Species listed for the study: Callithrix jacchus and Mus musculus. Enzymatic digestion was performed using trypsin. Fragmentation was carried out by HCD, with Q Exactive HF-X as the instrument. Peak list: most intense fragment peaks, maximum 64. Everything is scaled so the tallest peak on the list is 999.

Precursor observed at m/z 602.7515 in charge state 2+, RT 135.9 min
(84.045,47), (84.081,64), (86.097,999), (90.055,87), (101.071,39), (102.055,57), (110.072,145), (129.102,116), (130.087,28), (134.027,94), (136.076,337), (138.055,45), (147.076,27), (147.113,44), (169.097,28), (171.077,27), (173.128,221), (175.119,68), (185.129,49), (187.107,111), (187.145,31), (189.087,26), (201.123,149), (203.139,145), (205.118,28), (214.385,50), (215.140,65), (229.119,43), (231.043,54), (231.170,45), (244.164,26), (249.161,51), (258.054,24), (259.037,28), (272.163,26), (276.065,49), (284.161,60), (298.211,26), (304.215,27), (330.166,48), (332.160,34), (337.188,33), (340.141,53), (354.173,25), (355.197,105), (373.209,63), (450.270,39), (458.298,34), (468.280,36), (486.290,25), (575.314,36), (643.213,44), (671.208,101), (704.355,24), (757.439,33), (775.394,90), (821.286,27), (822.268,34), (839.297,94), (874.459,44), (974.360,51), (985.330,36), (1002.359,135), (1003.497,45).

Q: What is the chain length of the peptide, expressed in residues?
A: Its length is 10 residues.

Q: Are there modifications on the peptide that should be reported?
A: Affirmative: carboxymethylation on C1.

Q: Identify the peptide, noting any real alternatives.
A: C(cm)NEEHPAYLA
Conf.: near certain

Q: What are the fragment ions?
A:
imm L/I 86.097
imm Y 136.076
y(2) 203.139
imm H 110.072
b(8) 1002.359
b(5) 671.208
b(7) 839.297
a(1) 134.027
y(1) 90.055
imm E 102.055
a(8) 974.360
y(2)-H2O 185.129
b(2) 276.065
imm E-H2O 84.045
a(5) 643.213
b(8)-NH3 985.330
internal PAY 332.160
b(7)-NH3 822.268
b(2)-NH3 259.037
internal PA 169.097
b(7)-H2O 821.286
b(2)-H2O 258.054

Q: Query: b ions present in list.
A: b2, b5, b7 and b8.

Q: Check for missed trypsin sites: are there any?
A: Count: 0.